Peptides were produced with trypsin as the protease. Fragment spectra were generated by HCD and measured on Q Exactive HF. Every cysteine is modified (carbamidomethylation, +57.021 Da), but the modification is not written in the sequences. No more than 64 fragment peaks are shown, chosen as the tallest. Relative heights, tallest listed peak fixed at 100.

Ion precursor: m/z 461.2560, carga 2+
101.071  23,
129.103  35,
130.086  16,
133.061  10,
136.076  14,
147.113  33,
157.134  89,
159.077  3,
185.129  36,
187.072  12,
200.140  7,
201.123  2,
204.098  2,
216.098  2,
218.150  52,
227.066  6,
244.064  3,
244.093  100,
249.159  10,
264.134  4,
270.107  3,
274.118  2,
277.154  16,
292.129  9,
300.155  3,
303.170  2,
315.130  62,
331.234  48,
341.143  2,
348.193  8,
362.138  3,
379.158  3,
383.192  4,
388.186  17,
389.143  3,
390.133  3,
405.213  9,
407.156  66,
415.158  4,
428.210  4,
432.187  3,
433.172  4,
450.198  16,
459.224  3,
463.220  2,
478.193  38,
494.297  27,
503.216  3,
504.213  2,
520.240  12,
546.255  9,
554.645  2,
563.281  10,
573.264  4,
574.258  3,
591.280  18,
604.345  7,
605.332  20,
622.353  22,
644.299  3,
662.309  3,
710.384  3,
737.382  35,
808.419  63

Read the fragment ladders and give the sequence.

The precursor ion (m/z 461.2560, charge 2+) has a neutral mass of 920.497 Da.

y series, C-terminal residue first, counted from water plus a proton (19.018):
y1 147.113: +128.095 = K
y2 218.150: +71.037 = A
y3 331.234: +113.084 = L/I
y4 494.297: +163.063 = Y
y5 622.353: +128.056 = Q
y6 737.382: +115.029 = D
y7 808.419: +71.037 = A
Remaining mass between the last y ion and MH+: 113.09 = L/I

Starting from a proton (1.007), the b series reads from the N-terminus:
b2 185.129: +184.122 = maybe A + L/I; order not shown
b3 300.155: +115.026 = D
b4 428.210: +128.055 = Q
b5 591.280: +163.070 = Y
Difference between MH+ less water and the last b ion: 312.21 = a mass that would fit R + R

Record: peptide IADQYLAK, matched; mass 920.497 Da, calculated. The masses do not tell L from I, so that choice is not read from the ladders.

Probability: 0.99
Assigned peaks:
  147.113 y1
  218.150 y2
  331.234 y3
  494.297 y4
  622.353 y5
  737.382 y6
  808.419 y7
  185.129 b2
  300.155 b3
  428.210 b4
  591.280 b5
  129.103 y1-H2O
  130.086 y1-NH3
  200.140 y2-H2O
  201.123 y2-NH3
  605.332 y5-NH3
  303.170 y5-NH3²⁺
  573.264 b5-H2O
  157.134 a2
  563.281 a5
  159.077 internal-AD-CO
  187.072 internal-AD
  216.098 internal-DQ-CO
  244.093 internal-DQ
  249.159 internal-YL-CO
  264.134 internal-QY-CO
  277.154 internal-YL
  292.129 internal-QY
  315.130 internal-ADQ
  348.193 internal-YLA
  405.213 internal-QYL
  407.156 internal-DQY
  478.193 internal-ADQY
  520.240 internal-DQYL
  101.071 Imm-Q
  136.076 Imm-Y